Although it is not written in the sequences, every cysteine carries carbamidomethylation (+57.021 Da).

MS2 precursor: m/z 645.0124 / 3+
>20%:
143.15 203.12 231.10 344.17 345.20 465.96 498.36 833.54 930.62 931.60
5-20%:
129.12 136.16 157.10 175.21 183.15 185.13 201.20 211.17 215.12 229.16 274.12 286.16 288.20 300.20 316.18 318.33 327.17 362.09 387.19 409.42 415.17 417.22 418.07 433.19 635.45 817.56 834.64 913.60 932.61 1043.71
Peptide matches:
1. AASDIAMTELPPTHPIRL (prob. 0.99)
PTMs: none
Monoisotopic mass: 1932.0139 Da
Backbone bonds with an ion: 9 of 17
Species: Rattus norvegicus
Neutral mass: 1932.015 Da
Peptide ends: one end was not made by the enzyme
Order not shown by the fragments: S3-D4, I5-E9, P12-T13, R17-L18
Peak labels:
288.20  y2
201.20  y3++
498.36  y4
635.45  y5
318.33  y5++
833.54  y7
930.62  y8
465.96  y8++
1043.71  y9
143.15  b2
345.20  b4
913.60  y8-NH3
327.17  b4-H2O
834.64  y7 isotope

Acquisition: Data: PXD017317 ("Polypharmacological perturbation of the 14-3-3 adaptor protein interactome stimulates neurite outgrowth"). The sample originates from Rattus norvegicus. The study asks how semisynthetic fusicoccin-A derivatives, which promote neurite outgrowth, change the 14-3-3 protein interactome in neurons. Lysates of cultured rat cortical neurons were pulled down with GST-14-3-3 epsilon (wild type or the K49E binding mutant) in the presence of fusicoccin-A, FC-NCPC or ethanol vehicle, and the bound proteins were identified by LC-MS/MS. Conditions of this sample: material: cortical neuron lysate; time: 7 days in vitro; extract: GST-14-3-3 epsilon pull-down. Digestion: trypsin. The measurements were made on Orbitrap Fusion. MS2 resolution: low (0.5 m/z tolerance).